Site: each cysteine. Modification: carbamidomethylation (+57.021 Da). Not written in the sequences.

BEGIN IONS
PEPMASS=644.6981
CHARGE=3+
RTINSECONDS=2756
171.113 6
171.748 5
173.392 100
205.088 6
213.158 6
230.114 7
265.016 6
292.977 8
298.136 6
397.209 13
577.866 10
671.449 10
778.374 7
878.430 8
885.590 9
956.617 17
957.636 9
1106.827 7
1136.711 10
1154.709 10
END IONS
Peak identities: 956.617 y_9, 577.866 y_11 2+, 1154.709 y_11, 1136.711 y_11-H2O, 671.449 y_6, 885.590 y_8, 230.114 b_2, 778.374 b_7
Proposed sequence: TQTYAVNPTATLQLLLGK (prob. 0.90)
PTMs: none
Error: -0.2 ppm
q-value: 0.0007
From protein: Lipoprotein LprG (FEAC_11590, A0A0D8FUR9)
Location: 154-171
Taxon: Ferrimicrobium acidiphilum
Order taken from the database: T1-Q2, T3-N7, P8-T9, T11-L12, Q13-K18

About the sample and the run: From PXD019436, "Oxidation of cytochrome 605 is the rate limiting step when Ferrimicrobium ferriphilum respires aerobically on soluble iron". The sample analysed here came from Ferrimicrobium acidiphilum DSM 19497. Experimental condition: run type: fraction series; strain: DSM 19497; material: cells; fraction: basic reverse phase fraction 06. Proteins were cut into peptides with trypsin. Instrument and fragmentation method: Orbitrap Fusion, HCD.